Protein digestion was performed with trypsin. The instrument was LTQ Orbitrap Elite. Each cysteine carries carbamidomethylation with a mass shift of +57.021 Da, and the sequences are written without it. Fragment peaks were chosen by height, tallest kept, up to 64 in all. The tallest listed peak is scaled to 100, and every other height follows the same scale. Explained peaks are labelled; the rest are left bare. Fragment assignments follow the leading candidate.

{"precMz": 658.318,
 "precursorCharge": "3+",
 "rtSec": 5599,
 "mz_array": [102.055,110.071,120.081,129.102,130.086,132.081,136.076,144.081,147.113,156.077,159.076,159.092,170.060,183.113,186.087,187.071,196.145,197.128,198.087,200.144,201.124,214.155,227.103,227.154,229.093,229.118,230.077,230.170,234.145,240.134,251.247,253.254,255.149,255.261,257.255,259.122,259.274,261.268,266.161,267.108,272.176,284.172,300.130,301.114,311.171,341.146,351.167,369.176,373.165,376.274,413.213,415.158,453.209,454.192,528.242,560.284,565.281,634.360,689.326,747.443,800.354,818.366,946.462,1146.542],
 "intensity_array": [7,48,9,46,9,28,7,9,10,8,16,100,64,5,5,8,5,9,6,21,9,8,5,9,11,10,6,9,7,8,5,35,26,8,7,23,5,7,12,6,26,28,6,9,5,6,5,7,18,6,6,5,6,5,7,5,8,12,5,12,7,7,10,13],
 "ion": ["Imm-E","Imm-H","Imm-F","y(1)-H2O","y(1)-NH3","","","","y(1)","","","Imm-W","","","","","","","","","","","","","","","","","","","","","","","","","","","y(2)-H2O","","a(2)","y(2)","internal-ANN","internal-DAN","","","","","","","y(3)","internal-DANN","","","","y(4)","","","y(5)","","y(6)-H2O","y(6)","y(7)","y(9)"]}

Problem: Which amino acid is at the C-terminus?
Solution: Lysine, K.

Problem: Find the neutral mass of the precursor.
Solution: The calculation (m/z − 1.00728) × 3 returns 1971.932 Da.

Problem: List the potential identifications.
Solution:
1. WLDANNLAEKEEFEHK (99%)

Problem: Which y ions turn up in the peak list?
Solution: y1, y2, y3, y4, y5, y6, y7 and y9.